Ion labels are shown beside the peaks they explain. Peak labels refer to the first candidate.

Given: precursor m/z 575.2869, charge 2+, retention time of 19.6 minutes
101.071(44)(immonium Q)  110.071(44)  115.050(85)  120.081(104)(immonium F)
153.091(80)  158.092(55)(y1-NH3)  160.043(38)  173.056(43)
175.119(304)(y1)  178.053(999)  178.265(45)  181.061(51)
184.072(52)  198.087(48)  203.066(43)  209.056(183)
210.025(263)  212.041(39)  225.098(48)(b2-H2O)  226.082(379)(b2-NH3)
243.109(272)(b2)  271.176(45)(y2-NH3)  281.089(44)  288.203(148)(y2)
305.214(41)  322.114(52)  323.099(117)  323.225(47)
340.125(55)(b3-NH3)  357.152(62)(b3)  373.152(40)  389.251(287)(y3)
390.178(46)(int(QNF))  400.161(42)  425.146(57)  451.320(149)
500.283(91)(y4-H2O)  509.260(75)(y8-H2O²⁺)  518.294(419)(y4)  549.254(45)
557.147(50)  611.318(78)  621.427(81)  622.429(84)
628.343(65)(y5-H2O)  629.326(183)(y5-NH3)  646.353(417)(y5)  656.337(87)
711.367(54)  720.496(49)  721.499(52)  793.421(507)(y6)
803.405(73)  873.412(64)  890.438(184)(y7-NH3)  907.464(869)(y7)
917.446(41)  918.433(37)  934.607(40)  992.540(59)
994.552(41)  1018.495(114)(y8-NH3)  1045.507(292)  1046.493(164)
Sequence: NQNFQETLR [very high]
Elemental formula: C48H76N16O17 | Calculated mass: 1148.5574 Da | Precursor error: +1.6 ppm | Backbone bonds with an ion: 7 of 8 | From protein: Protein unc-45 homolog B (Unc45b, Q8CGY6) | Observed mass: 1148.559 Da | Residues the ladder does not order: N1-Q2

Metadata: The sample material stems from Mus musculus. Sample details: material: heart. Cleaved with trypsin. Fragmentation was carried out by HCD, with Orbitrap Fusion Lumos as the instrument.